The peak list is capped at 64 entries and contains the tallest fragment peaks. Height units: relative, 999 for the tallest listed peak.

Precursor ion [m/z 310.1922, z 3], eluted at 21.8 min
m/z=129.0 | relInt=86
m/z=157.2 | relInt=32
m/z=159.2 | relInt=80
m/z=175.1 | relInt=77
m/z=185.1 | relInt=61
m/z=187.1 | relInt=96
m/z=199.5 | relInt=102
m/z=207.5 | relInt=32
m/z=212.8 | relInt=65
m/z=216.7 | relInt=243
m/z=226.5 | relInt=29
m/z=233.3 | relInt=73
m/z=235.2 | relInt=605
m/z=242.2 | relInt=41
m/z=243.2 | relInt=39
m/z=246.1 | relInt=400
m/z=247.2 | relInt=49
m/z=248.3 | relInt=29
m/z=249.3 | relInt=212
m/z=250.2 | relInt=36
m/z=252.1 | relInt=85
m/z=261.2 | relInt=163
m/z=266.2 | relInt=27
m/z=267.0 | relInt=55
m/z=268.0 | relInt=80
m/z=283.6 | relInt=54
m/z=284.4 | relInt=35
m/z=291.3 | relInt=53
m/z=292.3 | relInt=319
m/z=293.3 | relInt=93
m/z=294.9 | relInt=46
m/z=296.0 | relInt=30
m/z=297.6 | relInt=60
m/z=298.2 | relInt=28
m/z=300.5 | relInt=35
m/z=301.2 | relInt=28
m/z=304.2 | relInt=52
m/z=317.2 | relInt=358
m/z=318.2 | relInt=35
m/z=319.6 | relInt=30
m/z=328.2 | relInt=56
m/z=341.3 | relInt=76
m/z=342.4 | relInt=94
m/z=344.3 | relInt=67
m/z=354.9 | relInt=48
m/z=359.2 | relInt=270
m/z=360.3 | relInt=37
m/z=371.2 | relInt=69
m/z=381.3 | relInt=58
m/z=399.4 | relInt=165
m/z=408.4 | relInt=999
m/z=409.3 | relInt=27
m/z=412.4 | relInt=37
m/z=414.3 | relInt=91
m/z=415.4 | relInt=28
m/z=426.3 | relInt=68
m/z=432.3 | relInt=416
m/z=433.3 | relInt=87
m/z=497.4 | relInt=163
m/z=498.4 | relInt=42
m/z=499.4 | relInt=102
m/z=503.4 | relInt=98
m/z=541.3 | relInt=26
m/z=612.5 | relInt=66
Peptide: VK(me)ALADAAR
Assignment confidence: likely
Precursor neutral mass: 927.555 Da
Fragment ions:
y1	175.1
y2	246.1
y3	317.2
y4	432.3
y4^2	216.7
y5^2	252.1
b2	242.2
b4	426.3
b5	497.4
b5^2	249.3
b6	612.5
b7^2	342.4
y4 13C	433.3
b5 13C	498.4

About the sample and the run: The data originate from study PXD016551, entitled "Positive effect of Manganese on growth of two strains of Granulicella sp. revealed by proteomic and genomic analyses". This sample is of Granulicella sp. origin. Sample details: strain: 5B5; genome: CP046444; material: cells (cytosolic protein extract); time: day 4 of growth; medium: PSYL5 medium. Protein cleavage by trypsin. Acquisition details: instrument LTQ Orbitrap Velos, fragmentation CID. Expect fragment mass errors of up to 0.5 m/z.